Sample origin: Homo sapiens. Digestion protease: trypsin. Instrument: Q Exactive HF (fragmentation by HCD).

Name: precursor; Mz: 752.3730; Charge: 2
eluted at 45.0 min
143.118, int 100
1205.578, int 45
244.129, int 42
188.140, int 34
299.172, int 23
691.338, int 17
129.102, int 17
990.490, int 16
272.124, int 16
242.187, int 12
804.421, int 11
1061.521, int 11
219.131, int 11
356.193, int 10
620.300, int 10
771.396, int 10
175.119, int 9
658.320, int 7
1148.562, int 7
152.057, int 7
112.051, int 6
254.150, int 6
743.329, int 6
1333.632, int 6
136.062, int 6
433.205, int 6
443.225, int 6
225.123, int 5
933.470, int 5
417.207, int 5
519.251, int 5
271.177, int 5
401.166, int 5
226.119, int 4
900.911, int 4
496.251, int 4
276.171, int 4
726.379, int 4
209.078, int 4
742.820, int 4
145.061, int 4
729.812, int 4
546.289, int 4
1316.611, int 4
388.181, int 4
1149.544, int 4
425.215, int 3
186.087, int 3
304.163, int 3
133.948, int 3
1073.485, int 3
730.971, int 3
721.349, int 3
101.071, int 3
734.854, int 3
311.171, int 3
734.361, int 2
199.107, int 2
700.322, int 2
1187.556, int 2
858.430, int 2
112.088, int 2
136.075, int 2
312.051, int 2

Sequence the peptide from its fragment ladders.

With a charge of 2+, the precursor at m/z 752.3730 amounts to 1502.731 Da as a neutral molecule.

y series, read from the C-terminus, starting from water plus a proton (19.018):
y1 175.119: +156.101 = R
y2 304.163: +129.044 = E
y4 519.251: +215.088 = possibly N + T, or Q + S
y5 620.300: +101.049 = T
y6 691.338: +71.038 = A
y7 804.421: +113.083 = L/I
y8 933.470: +129.049 = E
y9 990.490: +57.020 = G
y10 1061.521: +71.031 = A
y11 1148.562: +87.041 = S
y12 1205.578: +57.016 = G
y13 1333.632: +128.054 = Q
The gap from the last y ion to the whole peptide (MH+) is 170.11, which corresponds to L/I with the terminal +57.02

Stepping through the b ions from the N-terminus, beginning from a proton (1.007):
b ion 299.172: +298.165 = a stretch that the mass alone does not identify
b ion 356.193: +57.021 = G
b ion 443.225: +87.032 = S
b ion 700.322: +257.097 = possibly A + W, or C(+57.02) + P, or E + Q

The steps fix (cam)-LQGSAGELAT<gap 215.088>ER, where a mass stands for residues that they leave open. I and L are not distinguished.

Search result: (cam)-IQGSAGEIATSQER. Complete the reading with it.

SQ accounts for the 215.088 gap (calc. 215.091).
Calculated mass 1502.732 Da; observed 1502.731 Da.

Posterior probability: 85%
Fragment matches:
143.12	a1
1205.58	y12
299.17	b2
691.34	y6
990.49	y9
804.42	y7
1061.52	y10
356.19	b3
620.30	y5
175.12	y1
658.32	y13-H2O^2
1148.56	y11
1333.63	y13
443.23	b4
933.47	y8
519.25	y4
271.18	a2
496.25	b5-H2O
145.06	internal-GS
1316.61	y13-NH3
388.18	internal-ATSQ
425.22	b4-H2O
186.09	internal-QG
304.16	y2
101.07	Q immonium
700.32	b7
1187.56	y12-H2O
112.09	R-NH3 immonium